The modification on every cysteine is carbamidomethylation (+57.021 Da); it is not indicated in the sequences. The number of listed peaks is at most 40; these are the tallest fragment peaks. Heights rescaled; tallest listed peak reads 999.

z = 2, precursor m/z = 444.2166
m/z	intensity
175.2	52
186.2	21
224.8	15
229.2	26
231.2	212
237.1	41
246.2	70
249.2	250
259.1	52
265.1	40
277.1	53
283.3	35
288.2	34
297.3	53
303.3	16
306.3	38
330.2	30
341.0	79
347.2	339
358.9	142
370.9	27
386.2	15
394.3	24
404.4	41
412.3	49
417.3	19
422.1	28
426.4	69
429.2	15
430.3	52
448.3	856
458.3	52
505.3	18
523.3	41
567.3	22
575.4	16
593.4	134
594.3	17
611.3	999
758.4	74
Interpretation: EFYTTAR
Confidence in the match: firm, 99%
Modifications: none; Formula: C40H58N10O13; Calculated monoisotopic mass: 886.4185 Da; Cleavages seen: 6 of 6; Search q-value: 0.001; Neutral mass: 886.419 Da; Residues the ladder does not order: none
Annotation: 175.2 = y1 | 229.2 = y2-NH3 | 246.2 = y2 | 249.2 = a2 | 259.1 = b2-H2O | 277.1 = b2 | 306.3 = y5^2 | 330.2 = y3-NH3 | 347.2 = y3 | 412.3 = a3 | 422.1 = b3-H2O | 430.3 = y4-H2O | 448.3 = y4 | 523.3 = b4-H2O | 593.4 = y5-H2O | 611.3 = y5 | 758.4 = y6

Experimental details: Sample conditions: run type: fraction series; organism: Candidatus Nanohaloarchaeum antarcticus with Halorubrum lacusprofundi (enrichment co-culture); material: cells (whole cell protein extract); extract: SDS-PAGE gel slice, in-gel trypsin digest; fraction: gel slice 175-315 kDa. The proteins were cleaved with trypsin. The peptides were measured on Orbitrap Fusion Lumos. Fragment m/z values are accurate only to about 0.5.